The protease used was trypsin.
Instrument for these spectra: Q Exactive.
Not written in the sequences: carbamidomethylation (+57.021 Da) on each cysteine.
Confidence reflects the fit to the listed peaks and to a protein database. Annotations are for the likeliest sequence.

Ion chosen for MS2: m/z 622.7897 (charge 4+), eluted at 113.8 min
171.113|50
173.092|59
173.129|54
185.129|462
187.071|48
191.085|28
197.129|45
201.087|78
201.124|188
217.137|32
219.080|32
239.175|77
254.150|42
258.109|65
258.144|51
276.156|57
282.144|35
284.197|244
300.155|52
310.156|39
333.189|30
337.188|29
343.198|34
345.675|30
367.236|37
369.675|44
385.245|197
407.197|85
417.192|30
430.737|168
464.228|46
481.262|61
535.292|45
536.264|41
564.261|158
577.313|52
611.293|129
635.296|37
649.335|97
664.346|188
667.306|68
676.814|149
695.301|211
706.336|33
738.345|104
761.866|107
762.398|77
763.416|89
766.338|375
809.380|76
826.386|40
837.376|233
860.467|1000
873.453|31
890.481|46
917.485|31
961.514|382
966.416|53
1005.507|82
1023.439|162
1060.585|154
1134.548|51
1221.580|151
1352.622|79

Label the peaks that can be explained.
y2 at 276.156 | y3 at 407.197 | y4 at 535.292 | y5 at 649.335 | y7 at 890.481 | y8 at 1005.507 | y9 at 1134.548 | y10 at 1221.580 | y10^2 at 611.293 | y11 at 1352.622 | y11^2 at 676.814 | y13^2 at 761.866 | y14^2 at 826.386 | b3 at 417.192 | b4 at 564.261 | b5 at 695.301 | b6 at 766.338 | b7 at 837.376 | b8 at 966.416 | b9 at 1023.439 | y2-H2O at 258.144 | y7-NH3 at 873.453 | a4 at 536.264 | a5 at 667.306 | a6 at 738.345 | a7 at 809.380 | AEG internal at 258.109 | EGI-H2O internal at 282.144 | EGI internal at 300.155

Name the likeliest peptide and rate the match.
MREFMAAEGIMSEDQLNKMEK, confident, 99%
Likely also present: ALVTPVSLMSAR, charge 2, m/z 622.86; its peaks: b2 at 185.129 | b3 at 284.197 | y3 at 333.189 | b4 at 385.245 | y4 at 464.228 | y5 at 577.313 | y6 at 664.346 | y7 at 763.416 | y8 at 860.467 | y9 at 961.514 | y10 at 1060.585